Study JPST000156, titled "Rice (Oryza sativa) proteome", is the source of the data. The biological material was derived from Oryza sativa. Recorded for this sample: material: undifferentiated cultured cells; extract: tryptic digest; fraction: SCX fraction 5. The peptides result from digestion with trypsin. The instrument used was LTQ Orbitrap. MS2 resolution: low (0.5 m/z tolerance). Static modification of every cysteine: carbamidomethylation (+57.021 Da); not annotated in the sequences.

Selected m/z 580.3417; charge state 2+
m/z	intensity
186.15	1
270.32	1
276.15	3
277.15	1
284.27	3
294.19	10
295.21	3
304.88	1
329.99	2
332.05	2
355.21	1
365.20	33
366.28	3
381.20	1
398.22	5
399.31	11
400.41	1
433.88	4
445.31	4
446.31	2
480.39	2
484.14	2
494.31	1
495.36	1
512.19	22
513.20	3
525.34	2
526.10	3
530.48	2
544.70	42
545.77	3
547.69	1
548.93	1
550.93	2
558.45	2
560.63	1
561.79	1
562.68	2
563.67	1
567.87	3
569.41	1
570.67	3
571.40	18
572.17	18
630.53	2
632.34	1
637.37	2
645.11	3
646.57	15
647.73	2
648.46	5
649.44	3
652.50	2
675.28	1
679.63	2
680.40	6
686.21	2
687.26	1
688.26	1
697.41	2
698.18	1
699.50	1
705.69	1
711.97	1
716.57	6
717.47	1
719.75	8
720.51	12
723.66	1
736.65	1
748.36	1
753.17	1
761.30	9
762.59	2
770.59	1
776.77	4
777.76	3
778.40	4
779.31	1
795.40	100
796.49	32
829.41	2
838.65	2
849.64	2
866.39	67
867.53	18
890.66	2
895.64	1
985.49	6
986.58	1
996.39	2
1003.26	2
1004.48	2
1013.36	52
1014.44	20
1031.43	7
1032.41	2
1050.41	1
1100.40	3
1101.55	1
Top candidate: RIELPADAFK, secure, 99%
Calculated monoisotopic mass: 1158.6397 Da; Error: +25.1 ppm; Matched intensity: 65%; Order not shown by the fragments: R1-E3, P5-A6
Fragment matches: {"y2": 294.19, "y3": 365.20, "y4": 480.39, "y6": 648.46, "y7": 761.30, "b3": 399.31, "b4": 512.19, "b6": 680.40, "b7": 795.40, "b8": 866.39, "b9": 1013.36, "b7-NH3": 778.40, "precursor-H2O++": 571.40, "precursor-NH3++": 572.17, "y3 isotope": 366.28, "b3 isotope": 400.41, "b4 isotope": 513.20, "b7-NH3 isotope": 779.31, "b7 isotope": 796.49, "b8 isotope": 867.53, "b9 isotope": 1014.44}